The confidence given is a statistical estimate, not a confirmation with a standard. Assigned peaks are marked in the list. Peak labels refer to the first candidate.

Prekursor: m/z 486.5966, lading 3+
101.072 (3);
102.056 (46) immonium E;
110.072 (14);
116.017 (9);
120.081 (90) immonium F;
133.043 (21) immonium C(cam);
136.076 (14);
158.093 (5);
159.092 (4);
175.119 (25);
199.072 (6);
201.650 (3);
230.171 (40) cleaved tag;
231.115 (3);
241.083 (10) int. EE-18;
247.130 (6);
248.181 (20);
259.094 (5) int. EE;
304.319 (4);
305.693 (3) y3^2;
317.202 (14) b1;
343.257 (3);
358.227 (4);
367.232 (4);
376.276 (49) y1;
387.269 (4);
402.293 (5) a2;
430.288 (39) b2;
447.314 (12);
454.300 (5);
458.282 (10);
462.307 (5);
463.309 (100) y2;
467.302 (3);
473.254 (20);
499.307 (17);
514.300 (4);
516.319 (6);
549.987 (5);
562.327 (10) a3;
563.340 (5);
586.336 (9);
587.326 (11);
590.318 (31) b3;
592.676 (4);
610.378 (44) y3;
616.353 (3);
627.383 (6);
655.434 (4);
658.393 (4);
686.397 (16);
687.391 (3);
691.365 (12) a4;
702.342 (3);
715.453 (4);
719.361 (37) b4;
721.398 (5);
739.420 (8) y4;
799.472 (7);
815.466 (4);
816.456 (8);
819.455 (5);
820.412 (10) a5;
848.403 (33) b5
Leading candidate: (tmt)-SIC(cam)EEFSK(tmt) [99%]
Molecular formula: C58[13C]8H106N12[15N]2O20S
Calculated monoisotopic mass: 1456.7638 Da
Explained intensity: 66%
Neutral mass: 1456.768 Da
Order taken from the database: none

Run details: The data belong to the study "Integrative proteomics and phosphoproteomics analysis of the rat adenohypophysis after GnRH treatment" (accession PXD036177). The specimen is from Rattus norvegicus. Enzyme: trypsin. Acquired on Q Exactive HF with HCD.